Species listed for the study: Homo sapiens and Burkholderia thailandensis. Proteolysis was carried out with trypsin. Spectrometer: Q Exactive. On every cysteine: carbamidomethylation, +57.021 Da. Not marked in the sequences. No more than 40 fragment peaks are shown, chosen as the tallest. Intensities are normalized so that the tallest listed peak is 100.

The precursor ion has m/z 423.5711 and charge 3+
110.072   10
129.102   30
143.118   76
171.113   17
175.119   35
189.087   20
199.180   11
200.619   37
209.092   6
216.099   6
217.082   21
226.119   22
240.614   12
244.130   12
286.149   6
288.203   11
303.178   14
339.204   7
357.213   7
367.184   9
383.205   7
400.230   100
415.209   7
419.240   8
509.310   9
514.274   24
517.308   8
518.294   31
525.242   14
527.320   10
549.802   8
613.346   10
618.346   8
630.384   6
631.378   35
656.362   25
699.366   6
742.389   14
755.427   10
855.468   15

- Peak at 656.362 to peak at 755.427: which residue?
  Delta = 99.065; match: valine (V) (residue mass 99.068).

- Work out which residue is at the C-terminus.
  Arginine, R.

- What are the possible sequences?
  1. GLDKLEVNPQR [near certain]

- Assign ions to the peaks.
  143.118 is a2, 171.113 is b2, 175.119 is y1, 200.619 is y3 2+, 226.119 is PQ internal, 244.130 is DK internal, 286.149 is y2-NH3, 303.178 is y2, 357.213 is LDK internal, 383.205 is y3-NH3, 400.230 is y3, 509.310 is b5-H2O, 514.274 is y4, 527.320 is b5, 549.802 is y9 2+, 613.346 is y5, 656.362 is b6, 742.389 is y6, 755.427 is b7, 855.468 is y7

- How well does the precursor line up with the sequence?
  Calc. m/z 423.5701, error +2.4 ppm.

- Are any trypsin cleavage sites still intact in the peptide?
  1: after K4.